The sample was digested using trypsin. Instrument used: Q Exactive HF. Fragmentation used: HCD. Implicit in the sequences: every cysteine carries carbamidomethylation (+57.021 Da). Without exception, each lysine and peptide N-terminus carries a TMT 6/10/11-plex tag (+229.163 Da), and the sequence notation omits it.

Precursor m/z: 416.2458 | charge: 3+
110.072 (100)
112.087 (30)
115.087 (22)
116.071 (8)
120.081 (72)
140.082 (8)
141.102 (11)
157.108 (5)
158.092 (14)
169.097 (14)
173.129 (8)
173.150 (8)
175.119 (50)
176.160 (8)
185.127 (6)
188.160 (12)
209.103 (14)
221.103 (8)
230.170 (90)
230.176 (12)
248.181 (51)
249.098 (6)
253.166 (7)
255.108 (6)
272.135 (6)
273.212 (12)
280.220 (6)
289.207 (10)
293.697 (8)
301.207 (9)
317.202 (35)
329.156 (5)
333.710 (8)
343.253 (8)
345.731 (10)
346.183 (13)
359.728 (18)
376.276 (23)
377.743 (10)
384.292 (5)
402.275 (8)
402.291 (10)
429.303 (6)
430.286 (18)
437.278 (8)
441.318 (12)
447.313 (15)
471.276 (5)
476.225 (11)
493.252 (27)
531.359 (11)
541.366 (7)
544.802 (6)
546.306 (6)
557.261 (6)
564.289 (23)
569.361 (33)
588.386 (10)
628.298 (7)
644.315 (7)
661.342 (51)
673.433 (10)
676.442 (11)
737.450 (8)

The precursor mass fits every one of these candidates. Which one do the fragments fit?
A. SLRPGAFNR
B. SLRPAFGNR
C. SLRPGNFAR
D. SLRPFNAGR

Select B (SLRPAFGNR). Count of matched b and y ions: 6 for A, 9 for B, 6 for C and 6 for D.

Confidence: almost certain, 99%
Fragment matches: whole tag at 230.170, immonium F at 120.081, y6 at 661.342, y1 at 175.119, b1 at 317.202, b3-NH3 at 569.361, immonium R-NH3 at 112.087, y4 at 493.252, y5 at 564.289, b2 at 430.286, y1-NH3 at 158.092, y3 at 346.183, y4-NH3 at 476.225, a1 at 289.207, a2 at 402.291, b5^2 at 377.743, b3^2 at 293.697, b5-NH3 at 737.450, b4-NH3^2 at 333.710, y6-NH3 at 644.315, y2-NH3 at 272.135, y3-NH3 at 329.156, b7-NH3^2 at 471.276, y1-H2O at 157.108